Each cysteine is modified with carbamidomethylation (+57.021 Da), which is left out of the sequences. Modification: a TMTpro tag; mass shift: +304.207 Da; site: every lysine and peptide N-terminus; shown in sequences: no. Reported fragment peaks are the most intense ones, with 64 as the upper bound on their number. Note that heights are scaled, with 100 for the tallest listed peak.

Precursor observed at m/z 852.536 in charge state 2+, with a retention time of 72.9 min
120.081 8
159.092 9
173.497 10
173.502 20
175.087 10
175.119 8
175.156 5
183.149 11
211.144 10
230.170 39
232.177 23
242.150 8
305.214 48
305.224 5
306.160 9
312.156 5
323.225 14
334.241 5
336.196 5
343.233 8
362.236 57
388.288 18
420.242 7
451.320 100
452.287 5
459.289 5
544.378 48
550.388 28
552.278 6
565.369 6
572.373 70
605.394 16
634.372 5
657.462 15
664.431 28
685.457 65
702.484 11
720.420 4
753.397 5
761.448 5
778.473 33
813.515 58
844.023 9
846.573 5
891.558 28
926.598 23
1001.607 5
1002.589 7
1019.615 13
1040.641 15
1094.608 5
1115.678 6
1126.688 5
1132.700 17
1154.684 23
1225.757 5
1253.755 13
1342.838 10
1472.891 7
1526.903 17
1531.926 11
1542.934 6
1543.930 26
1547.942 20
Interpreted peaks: int. PI-CO at 183.149; int. PI at 211.144; int. LQ at 242.150; cleaved tag at 305.214; a1 at 334.241; b1 at 362.236; y1 at 451.320; int. PILQ at 452.287; b2 at 459.289; a3 at 544.378; y2 at 550.388; int. PILQL at 565.369; b3 at 572.373; a4 at 657.462; y3 at 664.431; b4 at 685.457; y4-NH3 at 761.448; y4 at 778.473; b5 at 813.515; precursor-NH3 2+ at 844.023; y5 at 891.558; b6 at 926.598; y6-NH3 at 1002.589; y6 at 1019.615; b7 at 1040.641; y7-NH3 at 1115.678; a8 at 1126.688; y7 at 1132.700; b8 at 1154.684; a9 at 1225.757; b9 at 1253.755; y9 at 1342.838
Proposed peptide: GPILQLNNVK, confident, 99%
Formula: C65[13C]14H136N16[15N]4O20 | Explained intensity: 69% | Bond coverage: 9 of 9 | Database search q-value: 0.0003 | Species: Rattus norvegicus | Measured neutral mass: 1703.057 Da | Order not fixed by the main ion series: none

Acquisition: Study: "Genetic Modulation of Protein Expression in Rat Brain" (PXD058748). Sample: Rattus norvegicus. Conditions of this sample: material: whole brain. Peptides were produced with trypsin as the protease. The instrument in this experiment was Orbitrap Fusion; ions were fragmented by HCD.